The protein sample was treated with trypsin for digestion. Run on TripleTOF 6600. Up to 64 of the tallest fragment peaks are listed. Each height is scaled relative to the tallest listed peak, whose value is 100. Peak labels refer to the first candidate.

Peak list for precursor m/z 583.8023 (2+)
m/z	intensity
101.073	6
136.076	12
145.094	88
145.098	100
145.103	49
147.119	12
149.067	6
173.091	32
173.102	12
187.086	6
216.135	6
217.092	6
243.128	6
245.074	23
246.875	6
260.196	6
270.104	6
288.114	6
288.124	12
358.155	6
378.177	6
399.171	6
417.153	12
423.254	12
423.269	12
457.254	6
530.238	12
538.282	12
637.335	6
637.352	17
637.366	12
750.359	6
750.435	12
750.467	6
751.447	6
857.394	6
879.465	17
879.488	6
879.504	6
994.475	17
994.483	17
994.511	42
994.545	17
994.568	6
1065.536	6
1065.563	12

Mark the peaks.
y1 = 147.12 | y2 = 260.20 | y3 = 423.25 | y4 = 538.28 | y5 = 637.35 | y6 = 750.44 | y7 = 879.49 | y8 = 994.51 | y9 = 1065.54 | b2 = 173.09 | b3 = 288.12 | b4 = 417.15 | b5 = 530.24 | b3-H2O = 270.10 | a2 = 145.10 | int. EI = 243.13 | int. DE = 245.07 | int. DEI = 358.16 | imm(Y) = 136.08 | y6 iso1 = 751.45

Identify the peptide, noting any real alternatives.
TADEIVDYIK - 0.99

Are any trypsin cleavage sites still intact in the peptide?
Missed sites: 0.

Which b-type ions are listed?
b2, b3, b4 and b5.

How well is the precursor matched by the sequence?
Compared with the calculated m/z (583.8006), the error amounts to +2.9 ppm.